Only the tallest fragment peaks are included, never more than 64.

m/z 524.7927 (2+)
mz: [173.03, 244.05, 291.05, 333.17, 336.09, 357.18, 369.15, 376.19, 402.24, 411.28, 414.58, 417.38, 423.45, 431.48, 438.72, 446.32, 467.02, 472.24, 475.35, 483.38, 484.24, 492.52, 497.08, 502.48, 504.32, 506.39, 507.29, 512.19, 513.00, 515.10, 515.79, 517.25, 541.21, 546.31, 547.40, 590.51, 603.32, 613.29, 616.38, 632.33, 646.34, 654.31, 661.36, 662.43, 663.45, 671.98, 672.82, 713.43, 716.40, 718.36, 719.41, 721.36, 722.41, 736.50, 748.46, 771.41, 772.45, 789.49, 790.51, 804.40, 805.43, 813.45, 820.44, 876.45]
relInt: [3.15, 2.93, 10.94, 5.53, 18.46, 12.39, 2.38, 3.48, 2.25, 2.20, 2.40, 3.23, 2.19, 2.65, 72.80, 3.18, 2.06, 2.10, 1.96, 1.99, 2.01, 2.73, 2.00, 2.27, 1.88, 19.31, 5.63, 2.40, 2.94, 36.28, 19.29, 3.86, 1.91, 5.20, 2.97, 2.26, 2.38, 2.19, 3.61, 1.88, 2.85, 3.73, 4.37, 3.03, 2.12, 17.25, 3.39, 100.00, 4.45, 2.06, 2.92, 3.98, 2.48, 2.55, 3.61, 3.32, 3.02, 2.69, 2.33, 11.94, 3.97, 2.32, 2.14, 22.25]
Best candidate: TAYPVALGTR (very high)
Monoisotopic mass: 1047.5713 Da
Precursor error: -0.4 ppm
Matched intensity: 55%
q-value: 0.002
Identified fragments:
mz,ion
173.03,b2
333.17,y3
336.09,b3
357.18,y7 2+
438.72,y8 2+
446.32,y4
515.79,precursor-H2O 2+
517.25,y5
603.32,b6
616.38,y6
713.43,y7
716.40,b7
876.45,y8

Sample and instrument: enzyme=trypsin. The spectra come from LTQ Orbitrap Velos, and fragmentation was by CID. Expect fragment mass errors of up to 0.5 m/z.